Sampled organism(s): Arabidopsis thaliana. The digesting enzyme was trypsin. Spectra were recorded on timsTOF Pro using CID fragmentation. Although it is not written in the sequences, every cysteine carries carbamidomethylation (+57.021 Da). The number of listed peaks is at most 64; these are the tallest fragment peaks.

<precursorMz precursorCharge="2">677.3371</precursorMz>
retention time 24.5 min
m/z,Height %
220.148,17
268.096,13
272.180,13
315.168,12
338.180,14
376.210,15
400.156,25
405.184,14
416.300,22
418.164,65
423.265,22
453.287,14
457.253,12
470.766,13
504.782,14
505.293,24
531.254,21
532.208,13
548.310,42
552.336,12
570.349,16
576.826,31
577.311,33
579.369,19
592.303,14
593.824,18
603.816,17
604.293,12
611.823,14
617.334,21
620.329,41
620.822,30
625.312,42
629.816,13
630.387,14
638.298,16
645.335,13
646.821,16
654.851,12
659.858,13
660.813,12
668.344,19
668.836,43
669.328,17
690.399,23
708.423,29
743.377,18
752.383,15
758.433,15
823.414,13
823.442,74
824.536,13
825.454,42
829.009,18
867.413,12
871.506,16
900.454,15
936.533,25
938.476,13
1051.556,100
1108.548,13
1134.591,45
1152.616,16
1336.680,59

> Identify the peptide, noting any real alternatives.
NSTDIDEYKLR, firm, 99%

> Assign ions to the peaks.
[(400.156, "b4-H2O"), (416.300, "y3"), (418.164, "b4"), (531.254, "b5"), (579.369, "y4"), (620.329, "y10++"), (668.344, "parent-H2O++"), (668.836, "parent-NH3++"), (690.399, "y5-H2O"), (823.442, "y6"), (936.533, "y7"), (1051.556, "y8"), (1134.591, "y9-H2O"), (1152.616, "y9")]

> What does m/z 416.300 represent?
m/z 416.300 is y3: the last 3 residues (KLR), charge 1+.